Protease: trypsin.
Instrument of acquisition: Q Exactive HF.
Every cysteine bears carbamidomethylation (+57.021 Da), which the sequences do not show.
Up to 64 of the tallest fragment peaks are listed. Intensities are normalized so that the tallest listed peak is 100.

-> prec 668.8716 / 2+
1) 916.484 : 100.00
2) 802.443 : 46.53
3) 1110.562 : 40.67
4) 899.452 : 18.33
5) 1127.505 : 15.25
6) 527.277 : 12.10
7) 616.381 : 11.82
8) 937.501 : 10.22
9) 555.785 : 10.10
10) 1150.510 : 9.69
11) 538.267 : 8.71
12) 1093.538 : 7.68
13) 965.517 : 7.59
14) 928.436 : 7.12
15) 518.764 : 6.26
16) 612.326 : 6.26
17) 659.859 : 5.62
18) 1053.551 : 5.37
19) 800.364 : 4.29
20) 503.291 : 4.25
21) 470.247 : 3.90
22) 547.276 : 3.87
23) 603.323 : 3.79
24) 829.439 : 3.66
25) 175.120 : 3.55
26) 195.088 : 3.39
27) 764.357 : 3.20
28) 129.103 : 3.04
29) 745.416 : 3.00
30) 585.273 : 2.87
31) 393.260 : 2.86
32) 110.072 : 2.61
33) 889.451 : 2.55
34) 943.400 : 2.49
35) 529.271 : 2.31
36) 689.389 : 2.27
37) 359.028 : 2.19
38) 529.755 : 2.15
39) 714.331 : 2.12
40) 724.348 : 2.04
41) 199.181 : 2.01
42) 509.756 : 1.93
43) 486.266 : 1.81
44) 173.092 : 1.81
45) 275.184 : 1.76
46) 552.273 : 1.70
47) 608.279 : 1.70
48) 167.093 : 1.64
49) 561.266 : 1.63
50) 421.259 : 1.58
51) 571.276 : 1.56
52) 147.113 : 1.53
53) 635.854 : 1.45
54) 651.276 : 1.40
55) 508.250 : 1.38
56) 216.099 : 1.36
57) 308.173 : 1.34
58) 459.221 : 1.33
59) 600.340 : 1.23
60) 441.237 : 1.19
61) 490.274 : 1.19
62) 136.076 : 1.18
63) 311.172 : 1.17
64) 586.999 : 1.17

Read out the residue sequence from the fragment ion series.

The precursor's neutral mass is 1335.729 Da, given m/z 668.8716 and charge 2+.

The y ladder begins at 19.018 (water plus a proton) and is read from the C-terminus:
y1 175.120: +156.102 = R
y(n) 503.291: +328.171 = an unassigned stretch
y(n) 616.381: +113.090 = L/I
y(n) 745.416: +129.035 = E
y(n) 802.443: +57.027 = G
y(n) 916.484: +114.041 = N
y(n) 1053.551: +137.067 = H
y(n) 1110.562: +57.011 = G
Beyond the last y ion, up to the whole peptide (MH+): 226.17 = perhaps L/I + L/I

These singly charged ions give only part of the sequence: [226.17 Da]GHNGEL[328.171 Da]R. L = Leu or Ile.

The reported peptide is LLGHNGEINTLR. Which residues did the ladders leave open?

226.17: LL, 226.168 by calculation
328.171: NTL, 328.175 by calculation
Peptide mass: 1335.726 Da (calculated).

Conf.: almost certain, 99%
Explained peaks: 110.072: imm H; 167.093: int(GH-CO); 175.120: y1; 195.088: int(GH); 199.181: a2; 216.099: int(NT); 308.173: int(LGH); 393.260: a4; 421.259: b4; 486.266: y4-NH3; 503.291: y4; 518.764: y9-NH3^2; 527.277: y9^2; 547.276: y10-NH3^2; 555.785: y10^2; 603.323: y11-H2O^2; 612.326: y11^2; 616.381: y5; 659.859: p-H2O^2; 745.416: y6; 802.443: y7; 899.452: y8-NH3; 916.484: y8; 1053.551: y9; 1093.538: y10-NH3; 1110.562: y10